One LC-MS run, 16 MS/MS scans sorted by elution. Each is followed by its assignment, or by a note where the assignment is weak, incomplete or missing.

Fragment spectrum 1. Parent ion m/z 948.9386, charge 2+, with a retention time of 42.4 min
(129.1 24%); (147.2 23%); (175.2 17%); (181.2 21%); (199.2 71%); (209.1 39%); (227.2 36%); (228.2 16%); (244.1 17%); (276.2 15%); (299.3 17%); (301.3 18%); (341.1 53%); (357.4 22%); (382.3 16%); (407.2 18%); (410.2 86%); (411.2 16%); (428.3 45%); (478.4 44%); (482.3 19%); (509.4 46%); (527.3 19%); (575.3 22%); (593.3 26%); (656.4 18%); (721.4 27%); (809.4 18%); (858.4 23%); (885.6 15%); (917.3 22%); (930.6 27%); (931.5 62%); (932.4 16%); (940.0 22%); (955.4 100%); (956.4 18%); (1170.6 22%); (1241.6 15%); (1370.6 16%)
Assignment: [+42.0106]-ALNSVEASQPHQDAMEK [90%]
Modifications: acetylation on the N-terminus; Backbone bonds with an ion: 13 of 16; Order not fixed by the main ion series: A1-L2, S8-Q9, D13-A14
Ions assigned: 129.1 [y1-H2O], 147.2 [y1], 199.2 [a2], 209.1 [b2-H2O], 227.2 [b2], 276.2 [y2], 341.1 [b3], 407.2 [y3], 410.2 [b4-H2O], 428.3 [b4], 478.4 [y4 or y8^2], 509.4 [b5-H2O], 527.3 [b5], 575.3 [y5-H2O], 593.3 [y5], 656.4 [b6], 721.4 [y6], 858.4 [y7], 940.0 [p-H2O^2], 955.4 [y8], 956.4 [y8 iso1], 1170.6 [y10], 1241.6 [y11], 1370.6 [y12]

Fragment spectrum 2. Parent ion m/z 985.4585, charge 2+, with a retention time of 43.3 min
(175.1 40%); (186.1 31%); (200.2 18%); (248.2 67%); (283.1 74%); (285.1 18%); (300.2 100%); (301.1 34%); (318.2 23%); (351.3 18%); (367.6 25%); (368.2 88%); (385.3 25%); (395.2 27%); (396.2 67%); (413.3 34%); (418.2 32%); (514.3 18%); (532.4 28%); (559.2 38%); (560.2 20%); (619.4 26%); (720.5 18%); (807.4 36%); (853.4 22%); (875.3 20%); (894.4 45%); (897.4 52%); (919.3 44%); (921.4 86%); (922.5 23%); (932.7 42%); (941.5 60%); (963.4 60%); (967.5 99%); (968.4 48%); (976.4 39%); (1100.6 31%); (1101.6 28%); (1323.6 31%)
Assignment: QGNIYAGDTQN[+0.9840]STSNAVTK [75%]; alternatively QGNIYAGDTQ[+0.9840]NSTSNAVTK [25%]
The fragments leave the site open.
Ions assigned (top candidate): 186.1 [b2], 248.2 [y2], 283.1 [b3-NH3], 300.2 [b3], 385.3 [a4], 395.2 [b4-H2O], 396.2 [b4-NH3], 413.3 [b4], 418.2 [y4], 514.3 [y5-H2O], 532.4 [y5], 559.2 [b5-NH3], 619.4 [y6], 720.5 [y7], 807.4 [y8], 921.4 [y18^2], 922.5 [y9], 976.4 [p-H2O^2], 1323.6 [y13]

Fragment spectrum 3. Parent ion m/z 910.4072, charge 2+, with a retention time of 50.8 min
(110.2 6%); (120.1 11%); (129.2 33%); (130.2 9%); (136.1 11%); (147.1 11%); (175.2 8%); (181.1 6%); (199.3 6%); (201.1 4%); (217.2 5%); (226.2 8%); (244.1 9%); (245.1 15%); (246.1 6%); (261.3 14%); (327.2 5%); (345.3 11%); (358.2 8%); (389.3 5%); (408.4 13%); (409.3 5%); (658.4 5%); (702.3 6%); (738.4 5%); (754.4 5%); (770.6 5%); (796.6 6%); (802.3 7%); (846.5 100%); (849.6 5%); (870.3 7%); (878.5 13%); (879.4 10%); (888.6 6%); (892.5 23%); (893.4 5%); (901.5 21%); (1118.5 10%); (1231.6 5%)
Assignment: KSEPM[+15.9949]LN[+0.9840]DTESYFNK [95%]
Modifications: oxidation on M5 and deamidation on N7; Backbone bonds with an ion: 8 of 14; Order not fixed by the main ion series: S2-E3, P4-L6, N7-D8, T9-E10, S11-Y12
Ions assigned: 120.1 [F immonium], 129.2 [y1-H2O], 136.1 [Y immonium], 147.1 [y1], 199.3 [b2-NH3], 244.1 [y2-NH3], 261.3 [y2], 327.2 [b3-H2O], 345.3 [b3], 408.4 [y3], 409.3 [y3 iso1], 658.4 [y5], 702.3 [b6], 738.4 [y12^2], 770.6 [y6-NH3], 846.5 [y14^2], 870.3 [y7-H2O], 888.6 [y7], 901.5 [p-H2O^2], 1118.5 [y9]

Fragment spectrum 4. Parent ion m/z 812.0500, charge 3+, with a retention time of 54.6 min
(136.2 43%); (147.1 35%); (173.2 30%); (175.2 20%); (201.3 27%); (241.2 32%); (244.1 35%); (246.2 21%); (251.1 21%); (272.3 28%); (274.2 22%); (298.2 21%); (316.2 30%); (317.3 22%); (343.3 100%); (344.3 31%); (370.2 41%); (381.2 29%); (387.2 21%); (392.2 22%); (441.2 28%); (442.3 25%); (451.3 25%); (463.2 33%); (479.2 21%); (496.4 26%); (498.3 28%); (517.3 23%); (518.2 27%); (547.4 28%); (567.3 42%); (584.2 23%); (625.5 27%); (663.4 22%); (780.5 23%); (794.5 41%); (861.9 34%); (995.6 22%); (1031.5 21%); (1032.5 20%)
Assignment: VGDDYYSATQNK[+57.0215]DGSISINTTK [30%]; alternatively another sequence or form [70%]
Ions assigned: 136.2 [Y immonium], 147.1 [y1], 175.2 [y3^2], 244.1 [a3], 272.3 [b3], 387.2 [b4], 463.2 [y4], 518.2 [y10^2], 663.4 [y6], 861.9 [y16^2]

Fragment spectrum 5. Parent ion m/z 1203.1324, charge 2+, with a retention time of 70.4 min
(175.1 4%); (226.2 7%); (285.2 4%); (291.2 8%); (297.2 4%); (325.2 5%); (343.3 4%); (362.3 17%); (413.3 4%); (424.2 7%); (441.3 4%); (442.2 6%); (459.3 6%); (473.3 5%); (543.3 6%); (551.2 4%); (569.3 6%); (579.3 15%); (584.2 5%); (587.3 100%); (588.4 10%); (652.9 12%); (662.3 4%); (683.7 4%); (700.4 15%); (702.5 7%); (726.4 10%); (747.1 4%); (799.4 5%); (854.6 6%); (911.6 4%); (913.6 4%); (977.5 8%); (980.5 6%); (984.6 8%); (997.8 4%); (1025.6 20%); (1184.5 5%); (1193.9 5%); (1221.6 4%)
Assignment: [+26.0157]-SQTVHFQGNPVTVANVIPQAGSK [85%]; alternatively another sequence or form [15%]
Modifications: an acetaldehyde adduct on the N-terminus; Backbone bonds with an ion: 15 of 22; Order not fixed by the main ion series: S1-T3, P10-V11, T12-V13, P18-Q19, G21-K23
Ions assigned: 291.2 [y3], 325.2 [b3-H2O], 343.3 [b3], 362.3 [y4], 424.2 [b4-H2O], 442.2 [b4], 473.3 [y5-NH3], 551.2 [a5], 569.3 [y6-H2O], 579.3 [b5], 587.3 [y6], 588.4 [y6 iso1], 652.9 [b12-H2O^2], 700.4 [y7], 726.4 [b6], 799.4 [y8], 854.6 [b7], 911.6 [b8], 913.6 [y9], 984.6 [y10], 1025.6 [b9], 1221.6 [b11]

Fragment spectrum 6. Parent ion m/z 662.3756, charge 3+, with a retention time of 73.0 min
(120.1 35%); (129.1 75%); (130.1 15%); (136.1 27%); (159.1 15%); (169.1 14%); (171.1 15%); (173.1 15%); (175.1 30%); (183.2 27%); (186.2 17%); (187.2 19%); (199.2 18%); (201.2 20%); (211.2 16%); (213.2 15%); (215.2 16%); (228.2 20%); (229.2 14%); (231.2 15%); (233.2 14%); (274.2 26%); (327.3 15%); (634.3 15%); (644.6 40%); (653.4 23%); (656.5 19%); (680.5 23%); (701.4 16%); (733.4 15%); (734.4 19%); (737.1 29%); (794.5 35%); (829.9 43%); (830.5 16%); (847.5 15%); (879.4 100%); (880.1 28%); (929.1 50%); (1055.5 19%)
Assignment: KVVADIAGVPAQINIAEVR plus a sodium ion in place of a proton (+21.982 Da), site not determined [90%]
Ions assigned: 175.1 [y1], 211.2 [b2-NH3], 213.2 [y3^2], 228.2 [b2], 274.2 [y2], 327.3 [b3], 644.6 [y12^2], 656.5 [p-H2O^3], 794.5 [y15^2], 829.9 [y16^2], 847.5 [b17-H2O^2], 879.4 [y17^2], 929.1 [y18^2]

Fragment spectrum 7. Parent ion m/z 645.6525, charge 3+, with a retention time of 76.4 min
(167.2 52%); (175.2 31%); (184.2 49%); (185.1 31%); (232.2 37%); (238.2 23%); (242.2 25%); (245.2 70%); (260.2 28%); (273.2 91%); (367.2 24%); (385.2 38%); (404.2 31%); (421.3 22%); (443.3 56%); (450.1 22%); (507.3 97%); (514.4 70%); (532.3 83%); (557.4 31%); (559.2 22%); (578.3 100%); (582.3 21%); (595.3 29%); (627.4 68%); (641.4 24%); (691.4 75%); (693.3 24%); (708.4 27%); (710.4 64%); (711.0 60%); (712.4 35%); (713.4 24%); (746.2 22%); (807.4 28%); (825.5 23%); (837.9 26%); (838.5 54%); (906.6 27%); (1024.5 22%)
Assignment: [+26.0157]-VFMQPASEGTGIIAGGAM[+15.9949]R [40%]; alternatively another sequence or form [60%]
Ions assigned: 175.2 [y1], 245.2 [a2], 273.2 [b2], 404.2 [b3], 450.1 [y4], 507.3 [y5], 532.3 [b4], 557.4 [b11-H2O^2], 578.3 [y6], 691.4 [y7], 807.4 [b17^2]

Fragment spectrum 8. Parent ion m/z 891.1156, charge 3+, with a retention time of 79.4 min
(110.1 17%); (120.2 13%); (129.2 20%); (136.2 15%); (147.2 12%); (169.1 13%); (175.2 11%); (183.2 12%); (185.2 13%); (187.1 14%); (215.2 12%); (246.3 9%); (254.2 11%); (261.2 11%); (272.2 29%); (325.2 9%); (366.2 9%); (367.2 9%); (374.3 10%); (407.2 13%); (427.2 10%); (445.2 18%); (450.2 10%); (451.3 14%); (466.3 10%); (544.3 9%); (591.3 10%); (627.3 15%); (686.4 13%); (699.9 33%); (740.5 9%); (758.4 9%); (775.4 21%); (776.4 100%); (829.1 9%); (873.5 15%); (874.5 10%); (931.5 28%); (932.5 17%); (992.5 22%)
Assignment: [+43.0058]-TNGEVTLAGGATSPLTGGLPATATEDVK [35%]; alternatively another sequence or form [65%]
Ions assigned: 129.2 [y1-H2O], 147.2 [y1], 246.3 [y2], 427.2 [b4-H2O], 445.2 [b4], 466.3 [y9^2], 544.3 [b5], 591.3 [y5], 627.3 [b6-H2O], 758.4 [b7], 931.5 [y9], 932.5 [y9 iso1]

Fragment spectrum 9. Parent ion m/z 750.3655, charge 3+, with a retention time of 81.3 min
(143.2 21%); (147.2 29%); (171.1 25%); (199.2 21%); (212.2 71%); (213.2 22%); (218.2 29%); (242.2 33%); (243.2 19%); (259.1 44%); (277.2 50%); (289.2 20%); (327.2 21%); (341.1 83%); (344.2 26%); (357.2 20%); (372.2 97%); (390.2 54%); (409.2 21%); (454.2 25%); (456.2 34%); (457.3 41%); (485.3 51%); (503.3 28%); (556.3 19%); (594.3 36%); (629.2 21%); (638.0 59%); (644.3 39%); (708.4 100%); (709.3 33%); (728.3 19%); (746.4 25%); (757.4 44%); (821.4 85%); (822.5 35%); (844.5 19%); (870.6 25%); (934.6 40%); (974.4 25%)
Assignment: EM[+15.9949]LIADGIDPNELLNSMSAAK via the M+1 peak [99%]
Modifications: oxidation on M2; Backbone bonds with an ion: 12 of 20; Order not fixed by the main ion series: E1-M2, A5-G7, I8-D9, P10-E12, S16-S18
Ions assigned: 147.2 [y1], 218.2 [y2], 259.1 [b2-H2O], 277.2 [b2], 289.2 [y3], 372.2 [b3-H2O], 390.2 [b3], 503.3 [b4], 556.3 [b5-H2O], 594.3 [y6], 638.0 [y12^2], 708.4 [y7], 709.3 [y7 iso1], 728.3 [b7-H2O], 746.4 [b7], 821.4 [y8], 822.5 [y8 iso1], 934.6 [y9], 974.4 [b9]

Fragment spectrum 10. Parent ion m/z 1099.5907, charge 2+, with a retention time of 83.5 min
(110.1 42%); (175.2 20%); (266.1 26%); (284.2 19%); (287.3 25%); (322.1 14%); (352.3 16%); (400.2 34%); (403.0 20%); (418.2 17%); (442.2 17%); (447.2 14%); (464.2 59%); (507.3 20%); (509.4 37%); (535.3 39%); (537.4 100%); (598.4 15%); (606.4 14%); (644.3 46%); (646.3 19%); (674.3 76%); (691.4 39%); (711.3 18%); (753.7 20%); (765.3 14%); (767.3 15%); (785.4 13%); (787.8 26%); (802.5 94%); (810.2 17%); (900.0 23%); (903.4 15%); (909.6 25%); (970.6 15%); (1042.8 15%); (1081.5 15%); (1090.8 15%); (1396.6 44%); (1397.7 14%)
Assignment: [+26.0157]-LFIHHQPAPVSSVDLLGEGR [40%]; alternatively another sequence or form [60%]
Ions assigned: 110.1 [H immonium], 175.2 [y1], 287.3 [b2], 400.2 [b3], 418.2 [y4], 509.4 [a4], 537.4 [b4], 644.3 [y6], 646.3 [a5], 674.3 [b5], 785.4 [b6-NH3], 802.5 [b6], 900.0 [y17^2], 970.6 [b8], 1090.8 [p-H2O^2], 1396.6 [y14], 1397.7 [y14 iso1]

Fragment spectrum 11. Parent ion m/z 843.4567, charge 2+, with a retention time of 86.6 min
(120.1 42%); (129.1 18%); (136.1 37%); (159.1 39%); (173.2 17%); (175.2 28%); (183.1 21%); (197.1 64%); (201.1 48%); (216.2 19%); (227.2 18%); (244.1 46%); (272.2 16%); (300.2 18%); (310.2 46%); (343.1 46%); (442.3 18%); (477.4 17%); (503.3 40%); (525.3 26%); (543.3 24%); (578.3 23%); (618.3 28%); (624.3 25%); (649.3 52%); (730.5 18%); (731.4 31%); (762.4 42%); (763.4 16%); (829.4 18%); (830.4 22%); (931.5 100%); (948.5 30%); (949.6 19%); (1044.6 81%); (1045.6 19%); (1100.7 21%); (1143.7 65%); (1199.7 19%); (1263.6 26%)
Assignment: EAVN[+0.9840]QVISLLDSGALR [70%]; alternatively EAVNQ[+0.9840]VISLLDSGALR [25%]
The fragments leave the site open.
Ions assigned (top candidate): 173.2 [a2], 175.2 [y1], 183.1 [b2-H2O], 201.1 [b2], 272.2 [a3], 300.2 [b3], 503.3 [y5], 525.3 [b5-H2O], 543.3 [b5], 618.3 [y6], 624.3 [b6-H2O], 731.4 [y7], 931.5 [y9], 1044.6 [y10], 1045.6 [y10 iso1], 1143.7 [y11]

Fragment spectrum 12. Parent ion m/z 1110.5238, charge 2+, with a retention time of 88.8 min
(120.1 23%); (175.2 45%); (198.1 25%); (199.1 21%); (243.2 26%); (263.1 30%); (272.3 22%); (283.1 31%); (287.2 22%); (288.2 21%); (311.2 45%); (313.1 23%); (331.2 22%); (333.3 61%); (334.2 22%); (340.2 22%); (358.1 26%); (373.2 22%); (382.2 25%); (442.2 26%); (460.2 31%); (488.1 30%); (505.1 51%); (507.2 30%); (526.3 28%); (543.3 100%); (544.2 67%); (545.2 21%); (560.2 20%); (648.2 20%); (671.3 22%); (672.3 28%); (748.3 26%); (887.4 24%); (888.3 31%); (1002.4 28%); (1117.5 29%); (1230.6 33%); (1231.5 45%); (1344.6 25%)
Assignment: FDGNAC[+57.0215]VLLNNN[+0.9840]SEQPIGTR [45%]; alternatively FDGNAC[+57.0215]VLLNNNSEQ[+0.9840]PIGTR [20%]; alternatively FDGNAC[+57.0215]VILNNNSEQ[+0.9840]PIGTR [20%]; alternatively FDGNAC[+57.0215]VLLN[+0.9840]NNSEQPIGTR [5%]
Ions assigned (top candidate): 175.2 [y1], 263.1 [b2], 333.3 [y3], 488.1 [b5-NH3], 505.1 [b5], 526.3 [y5-NH3], 543.3 [y5], 648.2 [b6-NH3], 671.3 [y6], 672.3 [y12^2], 887.4 [y8], 1002.4 [y9], 1230.6 [y11]

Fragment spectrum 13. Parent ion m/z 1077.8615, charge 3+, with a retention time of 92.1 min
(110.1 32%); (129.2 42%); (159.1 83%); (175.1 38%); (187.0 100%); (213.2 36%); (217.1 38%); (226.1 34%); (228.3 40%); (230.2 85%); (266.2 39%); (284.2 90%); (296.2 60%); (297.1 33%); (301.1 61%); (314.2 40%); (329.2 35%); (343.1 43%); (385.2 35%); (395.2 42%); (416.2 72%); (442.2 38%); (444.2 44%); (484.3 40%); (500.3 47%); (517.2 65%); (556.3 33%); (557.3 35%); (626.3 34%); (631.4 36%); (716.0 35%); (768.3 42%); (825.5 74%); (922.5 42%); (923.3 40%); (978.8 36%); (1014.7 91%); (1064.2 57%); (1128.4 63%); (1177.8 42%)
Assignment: DANDTGSTDVQVALLTAQINHLQGHFAEHK via the M+1 peak [55%]; alternatively DANDTGSTDVQ[+0.9840]VALLTAQINHLQGHFAEHK [25%]; alternatively another sequence or form [20%]
Either deamidation, or the instrument picked a heavier isotope.
Ions assigned (top candidate): 110.1 [H immonium], 159.1 [a2], 187.0 [b2], 266.2 [y2-H2O], 284.2 [y2], 301.1 [b3], 416.2 [b4], 484.3 [y4], 517.2 [b5], 556.3 [b6-H2O], 631.4 [y5], 716.0 [y12^2], 768.3 [y6], 825.5 [y7], 922.5 [y16^2], 1014.7 [y18^2 or b20^2], 1064.2 [y19^2], 1128.4 [y20^2], 1177.8 [y21^2]

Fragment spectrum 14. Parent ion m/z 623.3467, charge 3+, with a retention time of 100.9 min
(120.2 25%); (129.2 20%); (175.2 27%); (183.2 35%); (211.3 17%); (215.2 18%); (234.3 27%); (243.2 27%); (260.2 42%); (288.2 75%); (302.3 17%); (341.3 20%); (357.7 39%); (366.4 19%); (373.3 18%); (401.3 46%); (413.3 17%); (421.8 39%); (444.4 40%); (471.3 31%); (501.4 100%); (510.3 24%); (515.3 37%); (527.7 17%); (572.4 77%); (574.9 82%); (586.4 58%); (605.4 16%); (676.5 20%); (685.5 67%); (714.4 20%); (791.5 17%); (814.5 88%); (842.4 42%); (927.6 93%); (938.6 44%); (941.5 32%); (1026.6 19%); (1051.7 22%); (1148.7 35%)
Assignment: [+26.0157]-NFINAQQVIELAGPLSK [85%]; alternatively another sequence or form [15%]
Modifications: an acetaldehyde adduct on the N-terminus; Backbone bonds with an ion: 13 of 16; Order not fixed by the main ion series: N1-F2, P14-L15, S16-K17
Ions assigned: 120.2 [F immonium], 129.2 [y1-H2O], 234.3 [y2], 260.2 [a2], 288.2 [b2], 373.3 [a3], 401.3 [b3], 444.4 [y4], 471.3 [b8^2], 501.4 [y5], 515.3 [b4], 527.7 [b9^2], 572.4 [y6], 586.4 [b5], 685.5 [y7], 714.4 [b6], 814.5 [y8], 842.4 [b7], 927.6 [y9], 941.5 [b8], 1026.6 [y10]

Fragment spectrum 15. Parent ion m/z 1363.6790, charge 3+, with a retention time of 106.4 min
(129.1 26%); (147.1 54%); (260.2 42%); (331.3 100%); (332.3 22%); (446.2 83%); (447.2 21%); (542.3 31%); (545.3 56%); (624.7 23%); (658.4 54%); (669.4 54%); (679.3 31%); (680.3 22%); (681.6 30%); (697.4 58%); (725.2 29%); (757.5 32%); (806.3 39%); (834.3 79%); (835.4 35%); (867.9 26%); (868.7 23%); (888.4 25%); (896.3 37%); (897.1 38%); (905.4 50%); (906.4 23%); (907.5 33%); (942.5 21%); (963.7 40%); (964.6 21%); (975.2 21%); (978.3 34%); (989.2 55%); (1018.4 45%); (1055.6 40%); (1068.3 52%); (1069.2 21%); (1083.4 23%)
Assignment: ISEETHHALTELSTNAGYPITETLSGSGDLGQVLVDAIK and a sodium ion in place of a proton (+21.982 Da), position not fixed by the fragments [90%]
Ions assigned: 129.1 [y1-H2O], 147.1 [y1], 260.2 [y2], 331.3 [y3], 446.2 [y4], 447.2 [y4 iso1], 542.3 [b5-H2O], 545.3 [y5], 624.7 [b11^2], 658.4 [y6], 679.3 [b6-H2O], 681.6 [b12^2], 697.4 [b6], 725.2 [b13^2], 757.5 [y7], 834.3 [b7], 835.4 [b7 iso1], 867.9 [b16^2], 888.4 [b8-NH3], 905.4 [b8], 906.4 [b8 iso1], 942.5 [y9], 978.3 [b18^2], 1018.4 [b9], 1055.6 [y10], 1068.3 [y21^2], 1083.4 [b20^2]

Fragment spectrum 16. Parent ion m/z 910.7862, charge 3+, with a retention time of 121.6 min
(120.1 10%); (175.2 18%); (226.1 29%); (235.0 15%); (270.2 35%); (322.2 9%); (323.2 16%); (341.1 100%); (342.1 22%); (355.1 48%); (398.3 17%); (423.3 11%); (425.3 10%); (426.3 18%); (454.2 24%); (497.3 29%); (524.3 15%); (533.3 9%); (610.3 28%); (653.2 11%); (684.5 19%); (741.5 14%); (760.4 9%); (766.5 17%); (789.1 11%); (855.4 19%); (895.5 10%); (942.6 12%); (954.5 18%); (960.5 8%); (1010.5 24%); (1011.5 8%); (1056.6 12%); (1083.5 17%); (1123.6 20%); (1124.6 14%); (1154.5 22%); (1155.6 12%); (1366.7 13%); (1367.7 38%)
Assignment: [+26.0157]-AHYVLMNVEAPQEVIDELETTFR [85%]; alternatively another sequence or form [15%]
Modifications: an acetaldehyde adduct on the N-terminus; Backbone bonds with an ion: 18 of 22; Order not fixed by the main ion series: A1-H2, P11-V14
Ions assigned: 120.1 [F immonium], 175.2 [y1], 235.0 [b2], 322.2 [y2], 398.3 [b3], 423.3 [y3], 497.3 [b4], 524.3 [y4], 610.3 [b5], 653.2 [y5], 741.5 [b6], 766.5 [y6], 789.1 [y13^2], 855.4 [b7], 895.5 [y7], 954.5 [b8], 1010.5 [y8], 1011.5 [y8 iso1], 1083.5 [b9], 1123.6 [y9], 1124.6 [y9 iso1], 1154.5 [b10 or b20^2]

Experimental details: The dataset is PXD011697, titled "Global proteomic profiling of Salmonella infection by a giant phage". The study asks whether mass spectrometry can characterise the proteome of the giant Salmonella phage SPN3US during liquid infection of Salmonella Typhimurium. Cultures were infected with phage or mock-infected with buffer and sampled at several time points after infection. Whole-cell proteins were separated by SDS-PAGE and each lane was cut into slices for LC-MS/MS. Sample conditions: organism: Salmonella enterica serovar Typhimurium; material: cells; medium: M9CA medium with glucose. For digestion, trypsin was used. The instrument in this experiment was Orbitrap Fusion Lumos. Fragment m/z values are accurate only to about 0.5.